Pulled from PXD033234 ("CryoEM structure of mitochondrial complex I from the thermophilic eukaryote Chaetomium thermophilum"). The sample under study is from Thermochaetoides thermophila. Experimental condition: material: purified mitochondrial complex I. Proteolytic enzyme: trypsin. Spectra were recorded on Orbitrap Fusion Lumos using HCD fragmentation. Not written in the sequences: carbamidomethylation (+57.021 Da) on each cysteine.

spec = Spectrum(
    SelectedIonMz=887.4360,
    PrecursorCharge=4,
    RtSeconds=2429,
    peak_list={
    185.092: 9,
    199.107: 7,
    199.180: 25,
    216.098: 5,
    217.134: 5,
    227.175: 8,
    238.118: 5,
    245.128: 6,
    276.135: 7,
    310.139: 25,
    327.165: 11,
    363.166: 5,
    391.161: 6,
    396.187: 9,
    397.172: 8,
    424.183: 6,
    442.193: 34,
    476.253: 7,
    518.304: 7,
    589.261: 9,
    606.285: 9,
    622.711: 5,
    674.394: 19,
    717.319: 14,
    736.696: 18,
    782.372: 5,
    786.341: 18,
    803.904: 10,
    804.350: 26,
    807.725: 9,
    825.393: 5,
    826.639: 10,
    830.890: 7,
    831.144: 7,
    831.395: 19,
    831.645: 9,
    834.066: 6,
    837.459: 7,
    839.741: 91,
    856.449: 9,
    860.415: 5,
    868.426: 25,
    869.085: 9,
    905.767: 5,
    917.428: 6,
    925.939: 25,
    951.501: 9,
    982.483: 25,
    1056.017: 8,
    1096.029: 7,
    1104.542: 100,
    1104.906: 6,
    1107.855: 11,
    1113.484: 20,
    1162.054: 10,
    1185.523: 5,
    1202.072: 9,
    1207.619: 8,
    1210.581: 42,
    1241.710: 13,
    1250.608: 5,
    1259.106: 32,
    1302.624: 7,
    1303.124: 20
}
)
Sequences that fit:
- LIPTGADFQSPPDPFIDEGARDNAANYGVQKSR	0.99
Formula: C155H236N44O52 | Calculated monoisotopic mass: 3545.7175 Da | Precursor mass error: -0.7 ppm | Cleavages seen: 16 of 32 | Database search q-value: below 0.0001 | Protein: NADH-ubiquinone oxidoreductase 49 kDa subunit-like protein (CTHT_0057080, G0SCG0) | Position in protein: 68-100 | Taxon: Chaetomium thermophilum | Residues the ladder does not order: P3-Q9, G19-D22, N23-A25, G28-V29, Q30-R33
Explained peaks:
- y4, 518.304
- y6, 674.394
- y7, 837.459
- y8, 951.501
- y8²⁺, 476.253
- y11, 1207.619
- y15²⁺, 803.904
- y16²⁺, 868.426
- y17²⁺, 925.939
- y18²⁺, 982.483
- y19²⁺, 1056.017
- y20²⁺, 1104.542
- y20³⁺, 736.696
- y21²⁺, 1162.054
- y22²⁺, 1210.581
- y23²⁺, 1259.106
- y23³⁺, 839.741
- y24²⁺, 1302.624
- y31⁴⁺, 830.890
- b2, 227.175
- y17-NH3²⁺, 917.428
- y20-NH3²⁺, 1096.029
- y22-NH3²⁺, 1202.072
- a2, 199.180
- int SP, 185.092
- int PT, 199.107
- int QS, 216.098
- int PF-CO, 217.134
- int PF, 245.128
- int FQ, 276.135
- int PPD, 310.139
- int PTGA, 327.165
- int FQS, 363.166
- int DFQ, 391.161
- int SPPD, 397.172
- int PTGAD, 442.193
- int PTGADF, 589.261
- y31⁴⁺ M+1, 831.144
- y31⁴⁺ M+2, 831.395
- y31⁴⁺ M+3, 831.645
- y24²⁺ M+1, 1303.124